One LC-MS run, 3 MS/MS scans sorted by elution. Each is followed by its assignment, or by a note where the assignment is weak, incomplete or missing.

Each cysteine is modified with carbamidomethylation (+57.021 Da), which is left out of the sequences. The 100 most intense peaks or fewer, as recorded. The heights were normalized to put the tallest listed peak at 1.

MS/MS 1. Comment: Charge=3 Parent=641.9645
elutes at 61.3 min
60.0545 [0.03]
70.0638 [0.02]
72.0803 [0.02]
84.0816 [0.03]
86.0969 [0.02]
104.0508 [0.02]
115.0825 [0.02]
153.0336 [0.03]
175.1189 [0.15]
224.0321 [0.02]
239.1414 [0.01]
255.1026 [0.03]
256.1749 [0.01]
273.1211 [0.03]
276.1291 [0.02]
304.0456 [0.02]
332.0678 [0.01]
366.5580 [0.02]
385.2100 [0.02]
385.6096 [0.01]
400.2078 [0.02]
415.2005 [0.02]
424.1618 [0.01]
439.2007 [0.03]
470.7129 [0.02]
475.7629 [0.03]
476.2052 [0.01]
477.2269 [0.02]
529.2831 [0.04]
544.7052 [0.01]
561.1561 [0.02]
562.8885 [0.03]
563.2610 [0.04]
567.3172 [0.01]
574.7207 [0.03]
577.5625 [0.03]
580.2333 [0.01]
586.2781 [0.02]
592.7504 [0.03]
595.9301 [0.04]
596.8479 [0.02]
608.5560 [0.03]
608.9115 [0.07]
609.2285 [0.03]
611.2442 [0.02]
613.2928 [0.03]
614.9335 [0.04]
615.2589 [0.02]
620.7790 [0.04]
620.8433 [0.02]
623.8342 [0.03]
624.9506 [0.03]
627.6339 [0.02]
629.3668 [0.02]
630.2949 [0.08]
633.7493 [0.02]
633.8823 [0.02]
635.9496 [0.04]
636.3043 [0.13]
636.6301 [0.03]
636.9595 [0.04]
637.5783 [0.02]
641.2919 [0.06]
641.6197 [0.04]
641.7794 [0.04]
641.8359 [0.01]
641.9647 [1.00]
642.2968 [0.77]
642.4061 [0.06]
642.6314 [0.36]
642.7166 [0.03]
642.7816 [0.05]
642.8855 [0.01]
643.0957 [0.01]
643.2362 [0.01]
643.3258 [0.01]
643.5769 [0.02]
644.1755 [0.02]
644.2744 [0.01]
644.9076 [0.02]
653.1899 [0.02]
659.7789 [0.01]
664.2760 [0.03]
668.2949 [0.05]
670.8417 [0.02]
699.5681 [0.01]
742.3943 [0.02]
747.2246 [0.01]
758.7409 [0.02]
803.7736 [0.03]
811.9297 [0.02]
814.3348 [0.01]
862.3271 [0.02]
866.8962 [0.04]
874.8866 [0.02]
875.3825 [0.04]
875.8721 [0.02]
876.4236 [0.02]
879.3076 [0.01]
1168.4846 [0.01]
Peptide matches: unassigned

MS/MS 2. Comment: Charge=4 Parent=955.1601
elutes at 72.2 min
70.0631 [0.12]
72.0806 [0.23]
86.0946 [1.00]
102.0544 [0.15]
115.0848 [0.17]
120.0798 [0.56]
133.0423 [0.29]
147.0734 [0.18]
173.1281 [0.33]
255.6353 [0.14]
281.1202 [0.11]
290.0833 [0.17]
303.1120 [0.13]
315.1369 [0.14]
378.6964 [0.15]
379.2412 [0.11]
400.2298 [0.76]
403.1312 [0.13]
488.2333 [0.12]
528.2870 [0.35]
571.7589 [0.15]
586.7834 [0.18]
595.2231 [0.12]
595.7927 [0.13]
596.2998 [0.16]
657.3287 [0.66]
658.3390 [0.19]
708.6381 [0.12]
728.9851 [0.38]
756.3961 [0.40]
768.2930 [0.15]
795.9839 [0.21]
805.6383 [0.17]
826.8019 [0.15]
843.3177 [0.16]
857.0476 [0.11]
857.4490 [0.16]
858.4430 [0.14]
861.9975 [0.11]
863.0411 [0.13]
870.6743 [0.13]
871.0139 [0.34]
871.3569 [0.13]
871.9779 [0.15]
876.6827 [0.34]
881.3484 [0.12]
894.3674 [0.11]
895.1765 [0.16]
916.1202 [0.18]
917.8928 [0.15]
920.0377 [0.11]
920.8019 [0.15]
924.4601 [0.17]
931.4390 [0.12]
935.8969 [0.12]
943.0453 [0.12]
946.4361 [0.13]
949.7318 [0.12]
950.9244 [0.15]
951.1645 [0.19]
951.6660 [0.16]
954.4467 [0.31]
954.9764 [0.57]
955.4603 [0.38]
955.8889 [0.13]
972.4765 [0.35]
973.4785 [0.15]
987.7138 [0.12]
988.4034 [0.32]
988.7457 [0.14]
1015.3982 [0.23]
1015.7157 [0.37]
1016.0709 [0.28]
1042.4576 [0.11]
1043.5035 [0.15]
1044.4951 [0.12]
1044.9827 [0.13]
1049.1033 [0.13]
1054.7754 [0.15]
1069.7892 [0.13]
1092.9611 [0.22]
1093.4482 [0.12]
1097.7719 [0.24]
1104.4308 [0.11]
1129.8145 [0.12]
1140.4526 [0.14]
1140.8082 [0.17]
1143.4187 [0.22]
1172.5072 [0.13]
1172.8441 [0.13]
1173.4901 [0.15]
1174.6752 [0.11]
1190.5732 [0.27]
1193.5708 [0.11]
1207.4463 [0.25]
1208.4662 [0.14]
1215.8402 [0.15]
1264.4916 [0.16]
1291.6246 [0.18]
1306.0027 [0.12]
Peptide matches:
#1 AACEYILEHSEESNPADSDEQITFADTVEQPQR with a calcium ion in place of two protons (+37.947 Da) (unlocalised) [40%]
Assignments: 70.06 immonium P; 72.08 immonium V; 86.09 immonium L/I; 102.05 immonium E; 115.08 a2; 120.08 immonium F; 133.04 immonium C(cam); 303.11 b3; 378.70 y6^2; 400.23 y3; 528.29 y4; 586.78 y10-H2O^2; 595.22 b5; 595.79 y10^2; 596.30 y10^2+i; 657.33 y5; 756.40 y6; 857.45 y7; 972.48 y8; 973.48 y8+i; 1043.50 y9; 1092.96 y19^2; 1143.42 b20^2; 1172.51 y30^3; 1172.84 y30^3+i; 1190.57 y10; 1207.45 b21^2; 1291.62 y11; 1306.00 b23-NH3^2

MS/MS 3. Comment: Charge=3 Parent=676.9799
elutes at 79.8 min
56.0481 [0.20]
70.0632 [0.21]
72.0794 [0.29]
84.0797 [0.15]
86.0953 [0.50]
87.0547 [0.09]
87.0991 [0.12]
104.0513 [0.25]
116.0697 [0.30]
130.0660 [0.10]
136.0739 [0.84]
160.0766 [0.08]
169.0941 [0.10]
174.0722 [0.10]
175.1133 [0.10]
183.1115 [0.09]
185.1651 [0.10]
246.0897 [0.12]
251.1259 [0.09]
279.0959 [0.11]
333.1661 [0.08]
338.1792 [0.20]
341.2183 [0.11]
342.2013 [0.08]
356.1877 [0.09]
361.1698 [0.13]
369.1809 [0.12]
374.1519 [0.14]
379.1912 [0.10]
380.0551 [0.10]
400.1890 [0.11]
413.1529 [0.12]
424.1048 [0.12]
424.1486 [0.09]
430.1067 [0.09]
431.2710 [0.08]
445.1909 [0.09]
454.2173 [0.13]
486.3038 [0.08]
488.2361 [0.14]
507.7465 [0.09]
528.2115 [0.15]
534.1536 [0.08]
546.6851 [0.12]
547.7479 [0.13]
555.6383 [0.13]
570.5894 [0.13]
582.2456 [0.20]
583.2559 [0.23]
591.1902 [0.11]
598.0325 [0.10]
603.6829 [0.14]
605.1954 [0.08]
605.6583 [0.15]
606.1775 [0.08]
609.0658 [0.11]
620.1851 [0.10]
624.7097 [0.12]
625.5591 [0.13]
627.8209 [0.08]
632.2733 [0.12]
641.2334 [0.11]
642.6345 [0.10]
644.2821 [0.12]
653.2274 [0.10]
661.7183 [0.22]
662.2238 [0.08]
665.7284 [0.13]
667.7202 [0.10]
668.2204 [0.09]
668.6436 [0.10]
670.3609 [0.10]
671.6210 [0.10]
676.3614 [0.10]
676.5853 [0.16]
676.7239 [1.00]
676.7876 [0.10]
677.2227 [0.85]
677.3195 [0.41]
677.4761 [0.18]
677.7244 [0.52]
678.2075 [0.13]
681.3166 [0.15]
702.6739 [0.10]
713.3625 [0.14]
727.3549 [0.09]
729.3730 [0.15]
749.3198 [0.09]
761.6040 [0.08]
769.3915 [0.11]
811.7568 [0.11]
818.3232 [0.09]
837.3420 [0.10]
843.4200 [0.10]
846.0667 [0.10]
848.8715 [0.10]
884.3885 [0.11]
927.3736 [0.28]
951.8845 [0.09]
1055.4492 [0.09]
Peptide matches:
#1 LDSELK[Carbamyl]NMQDMVEDYR [40%]
Assignments: 72.08 immonium V; 86.10 immonium L/I; 87.05 immonium N; 87.10 immonium L/I+i; 104.05 immonium M; 136.07 immonium Y; 338.18 y2; 356.19 b6-H2O^2; 445.19 b4; 582.25 y4; 681.32 y5; 729.37 b6; 837.34 b14-H2O^2; 843.42 b7; 848.87 y13-NH3^2; 927.37 y7; 1055.45 y8

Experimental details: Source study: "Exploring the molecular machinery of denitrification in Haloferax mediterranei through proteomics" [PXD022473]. The sample analysed here came from Haloferax mediterranei ATCC 33500. Sample details: strain: R-4 (ATCC 33500); material: membrane fraction (detergent micelles); genotype: wild type; treatment: anaerobic with 50 mM nitrate (denitrifying); time: 6 days anaerobic incubation; medium: 20% salt water with 0.5% yeast extract; extract: Triton X-100 solubilised membrane proteins; method: reversed-phase peptide LC, positive ESI QTOF, Auto MS/MS. The proteins underwent trypsin digestion. Fragmentation used: CID.